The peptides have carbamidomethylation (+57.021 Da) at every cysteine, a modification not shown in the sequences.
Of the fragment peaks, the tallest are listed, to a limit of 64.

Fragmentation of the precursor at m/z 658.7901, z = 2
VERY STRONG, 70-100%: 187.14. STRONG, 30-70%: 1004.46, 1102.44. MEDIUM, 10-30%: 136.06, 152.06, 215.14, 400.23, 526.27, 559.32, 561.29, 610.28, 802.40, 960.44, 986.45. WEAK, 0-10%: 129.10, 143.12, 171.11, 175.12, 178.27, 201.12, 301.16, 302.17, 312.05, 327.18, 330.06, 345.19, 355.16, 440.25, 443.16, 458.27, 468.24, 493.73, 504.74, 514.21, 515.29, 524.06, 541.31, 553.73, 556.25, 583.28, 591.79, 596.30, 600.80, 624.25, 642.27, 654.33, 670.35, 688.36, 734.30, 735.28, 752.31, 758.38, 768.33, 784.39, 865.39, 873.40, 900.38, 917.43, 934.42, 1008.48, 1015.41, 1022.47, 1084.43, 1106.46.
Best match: TLSDNETITS[+79.9663]R
Confidence in the match: 0.75
Other contenders: TLSDNETIT[+79.9663]SR, 0.25
The fragments leave the site open.
Measured neutral mass: 1315.566 Da
Matched peaks under the best match: y1 = 175.12; y3 = 443.16; y4 = 556.25; y7 = 900.38; y8 = 1015.41; y9 = 1102.44; b2 = 215.14; b3 = 302.17; y3-H3PO4 = 345.19; y4-H3PO4 = 458.27; y5-H3PO4 = 559.32; y6-H3PO4 = 688.36; y6-H2O = 768.33; y7-H3PO4 = 802.40; y8-H3PO4 = 917.43; y9-H3PO4 = 1004.46; y9-H2O = 1084.43; b5-NH3 = 514.21; b6-H2O = 642.27; a2 = 187.14; LS internal = 201.12

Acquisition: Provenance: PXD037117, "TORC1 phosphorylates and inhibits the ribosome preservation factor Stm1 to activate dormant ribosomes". Organisms in this study: Saccharomyces cerevisiae and Homo sapiens. The sample: extract: phosphopeptides (Fe(III)-IMAC enrichment). The spectra were recorded on Orbitrap Fusion Lumos.